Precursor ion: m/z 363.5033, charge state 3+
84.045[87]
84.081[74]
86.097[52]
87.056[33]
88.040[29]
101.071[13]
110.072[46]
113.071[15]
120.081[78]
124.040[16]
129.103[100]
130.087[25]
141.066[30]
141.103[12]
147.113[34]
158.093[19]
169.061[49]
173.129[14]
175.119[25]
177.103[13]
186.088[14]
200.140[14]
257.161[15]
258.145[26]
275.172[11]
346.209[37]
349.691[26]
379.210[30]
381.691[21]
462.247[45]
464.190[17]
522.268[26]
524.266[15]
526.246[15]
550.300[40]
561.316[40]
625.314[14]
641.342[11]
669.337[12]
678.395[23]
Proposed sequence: [Glu->pyro-Glu]-EGGTHVM[Oxidation]GFR, 99%
Mods: cyclisation to pyroglutamate on the N-terminus and oxidation on M7
Formula: C46H69N15O14S
Calculated monoisotopic mass: 1087.4869 Da
Precursor mass error: +1.1 ppm
Intensity explained: 45%
Cleavages seen: 6 of 9
Order taken from the database: E1-G2, G3-T4, G8-F9
Fragment ions:
  175.119 y1
  379.210 y3
  526.246 y4
  625.314 y5
  381.691 y6(2+)
  169.061 b2
  464.190 b5
  158.093 y1-NH3
  462.247 y4-CH4SO
  561.316 y5-CH4SO
  349.691 y6-CH4SO(2+)
  84.045 a1
  141.066 a2
  110.072 immonium H
  120.081 immonium F

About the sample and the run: Organism(s): Borreliella burgdorferi. Experimental condition: run type: fraction series; strain: B31-5A4; extract: total proteome, high pH reversed-phase fractionation; fraction: fraction 12.